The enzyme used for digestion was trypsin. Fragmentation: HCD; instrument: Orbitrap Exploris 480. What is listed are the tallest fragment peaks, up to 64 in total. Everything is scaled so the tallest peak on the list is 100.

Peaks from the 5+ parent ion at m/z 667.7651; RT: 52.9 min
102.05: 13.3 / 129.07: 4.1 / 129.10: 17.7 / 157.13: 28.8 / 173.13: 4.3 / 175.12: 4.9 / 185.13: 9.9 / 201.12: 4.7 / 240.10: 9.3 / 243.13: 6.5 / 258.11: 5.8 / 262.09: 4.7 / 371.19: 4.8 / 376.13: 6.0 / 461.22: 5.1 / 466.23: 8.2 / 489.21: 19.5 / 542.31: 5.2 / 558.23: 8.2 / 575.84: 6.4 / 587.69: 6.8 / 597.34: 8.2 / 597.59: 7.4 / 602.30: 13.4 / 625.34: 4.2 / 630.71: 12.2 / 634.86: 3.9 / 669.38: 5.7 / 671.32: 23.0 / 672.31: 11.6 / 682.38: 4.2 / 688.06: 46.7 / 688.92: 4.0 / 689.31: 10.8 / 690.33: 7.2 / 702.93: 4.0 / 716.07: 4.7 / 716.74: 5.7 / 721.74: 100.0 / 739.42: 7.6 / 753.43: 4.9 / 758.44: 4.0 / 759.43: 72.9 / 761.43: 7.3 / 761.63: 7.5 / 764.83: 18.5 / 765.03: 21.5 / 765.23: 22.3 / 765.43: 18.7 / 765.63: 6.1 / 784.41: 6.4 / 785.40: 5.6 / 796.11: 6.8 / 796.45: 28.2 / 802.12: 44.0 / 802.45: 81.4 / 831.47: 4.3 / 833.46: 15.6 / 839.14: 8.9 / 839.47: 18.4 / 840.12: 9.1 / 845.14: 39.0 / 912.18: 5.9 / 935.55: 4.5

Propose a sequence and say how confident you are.
M[Oxidation]NNLLSIEQLTGDEIRDLLALGHRLKAER (99%)

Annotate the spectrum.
{"175.12": "y1", "575.84": "y10++", "688.92": "y12++", "587.69": "y15+++", "630.71": "y16+++", "688.06": "y18+++", "721.74": "y19+++", "759.43": "y20+++", "802.12": "y21+++", "845.14": "y22+++", "262.09": "b2", "376.13": "b3", "489.21": "b4", "602.30": "b5", "671.32": "b6-H2O", "672.31": "b6-NH3", "784.41": "b7-H2O", "157.13": "internal LA-CO", "173.13": "internal LS-CO", "185.13": "internal LA", "201.12": "internal LS", "240.10": "internal EQ-H2O", "243.13": "internal IE", "258.11": "internal EQ", "371.19": "internal IEQ", "102.05": "E immonium"}

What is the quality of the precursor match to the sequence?
Referenced to the computed m/z of 667.7638, the error is +1.9 ppm.